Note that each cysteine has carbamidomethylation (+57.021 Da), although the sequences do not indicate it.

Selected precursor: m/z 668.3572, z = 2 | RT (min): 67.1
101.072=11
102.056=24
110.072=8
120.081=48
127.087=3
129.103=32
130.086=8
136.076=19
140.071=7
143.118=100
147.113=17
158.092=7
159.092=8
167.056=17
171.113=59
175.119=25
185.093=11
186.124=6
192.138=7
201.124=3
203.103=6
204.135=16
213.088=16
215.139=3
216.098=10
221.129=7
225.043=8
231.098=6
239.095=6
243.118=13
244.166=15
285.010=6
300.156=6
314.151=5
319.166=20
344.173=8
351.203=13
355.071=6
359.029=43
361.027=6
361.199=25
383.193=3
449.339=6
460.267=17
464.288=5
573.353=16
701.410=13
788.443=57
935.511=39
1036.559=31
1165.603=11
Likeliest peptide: GLETFSQLVWR
Match confidence: 99%
Molecular formula: C62H94N16O17
Calculated mass: 1334.6983 Da
Precursor error: +1.2 ppm
Bonds covered: 9 of 10
Protein match: Beta-hexosaminidase (HEXA, A0A5F5PPC4)
Position in protein: 138-148
Measured neutral mass: 1334.700 Da
Ion assignments: 101.072: imm Q, 102.056: imm E, 120.081: imm F, 143.118: a2, 158.092: y1-NH3, 159.092: imm W, 171.113: b2, 175.119: y1, 203.103: internal ET-CO, 213.088: internal ET-H2O, 216.098: internal SQ, 231.098: internal ET, 300.156: b3, 344.173: y2-NH3, 361.199: y2, 383.193: b4-H2O, 460.267: y3, 573.353: y4, 701.410: y5, 788.443: y6, 935.511: y7, 1036.559: y8, 1165.603: y9

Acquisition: Taxon: Equus caballus. Digest: trypsin. The experiment used Q Exactive as its mass spectrometer.